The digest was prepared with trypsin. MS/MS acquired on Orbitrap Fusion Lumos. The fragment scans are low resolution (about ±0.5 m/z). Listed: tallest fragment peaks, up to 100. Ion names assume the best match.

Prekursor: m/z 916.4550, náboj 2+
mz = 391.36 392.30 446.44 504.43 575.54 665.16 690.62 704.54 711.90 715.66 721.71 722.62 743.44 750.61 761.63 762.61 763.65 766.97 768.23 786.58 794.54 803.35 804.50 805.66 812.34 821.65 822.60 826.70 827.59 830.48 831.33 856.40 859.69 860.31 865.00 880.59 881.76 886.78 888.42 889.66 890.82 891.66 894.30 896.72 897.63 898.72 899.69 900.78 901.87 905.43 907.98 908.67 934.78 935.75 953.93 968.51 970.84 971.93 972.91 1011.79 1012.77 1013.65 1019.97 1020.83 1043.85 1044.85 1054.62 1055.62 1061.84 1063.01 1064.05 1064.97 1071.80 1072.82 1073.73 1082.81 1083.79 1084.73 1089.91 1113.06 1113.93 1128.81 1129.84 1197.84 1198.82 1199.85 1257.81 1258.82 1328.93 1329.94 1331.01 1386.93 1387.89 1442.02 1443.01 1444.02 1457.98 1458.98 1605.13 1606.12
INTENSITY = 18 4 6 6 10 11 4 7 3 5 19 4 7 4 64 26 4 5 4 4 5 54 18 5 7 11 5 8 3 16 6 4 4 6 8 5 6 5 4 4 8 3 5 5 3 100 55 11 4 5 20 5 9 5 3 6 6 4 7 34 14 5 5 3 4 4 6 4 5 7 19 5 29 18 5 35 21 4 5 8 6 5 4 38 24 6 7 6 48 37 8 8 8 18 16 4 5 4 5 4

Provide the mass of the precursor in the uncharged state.
Taking the proton mass 1.00728 off the m/z and then multiplying by 2 gives 1830.895 Da.

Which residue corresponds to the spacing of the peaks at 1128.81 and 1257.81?
Subtraction gives 129.00, which matches the residue mass of glutamate (E) (129.04).

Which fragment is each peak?
446.44 y4+
575.54 y5+ +E
704.54 y6+ +E
761.63 y7+ +G
898.72 y8+ +H
1011.79 y9+ +I
1082.81 y10+ +A
1197.84 y11+ +D
1328.93 y12+ +M
665.16 y12++
1442.02 y13+ +I
721.71 y13++
1605.13 y14+ +Y
803.35 y14++
859.69 y15++ +L
391.36 b3+ +NLY
504.43 b4+ +I
750.61 b6+ +MD
821.65 b7+ +A
934.78 b8+ +I
1071.80 b9+ +H
1128.81 b10+ +G
1257.81 b11+ +E
1386.93 b12+ +E
1457.98 b13+ +A
880.59 y8-H2O+
392.30 b3+ isotope
762.61 y7+ isotope
822.60 b7+ isotope
899.69 y8+ isotope
935.75 b8+ isotope
1012.77 y9+ isotope
1072.82 b9+ isotope
1083.79 y10+ isotope
1129.84 b10+ isotope
1198.82 y11+ isotope
1258.82 b11+ isotope
1329.94 y12+ isotope
1387.89 b12+ isotope
1443.01 y13+ isotope
1458.98 b13+ isotope
1606.12 y14+ isotope

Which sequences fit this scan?
NLYIMDAIHGEEASLR 99%

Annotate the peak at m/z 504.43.
m/z 504.43: b4+, the first 4 residues (NLYI), charge 1+.

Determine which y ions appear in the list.
y4, y5, y6, y7, y8, y9, y10, y11, y12, y13, y14 and y15.

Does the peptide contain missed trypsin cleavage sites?
Zero.

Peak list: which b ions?
b3, b4, b6, b7, b8, b9, b10, b11, b12 and b13.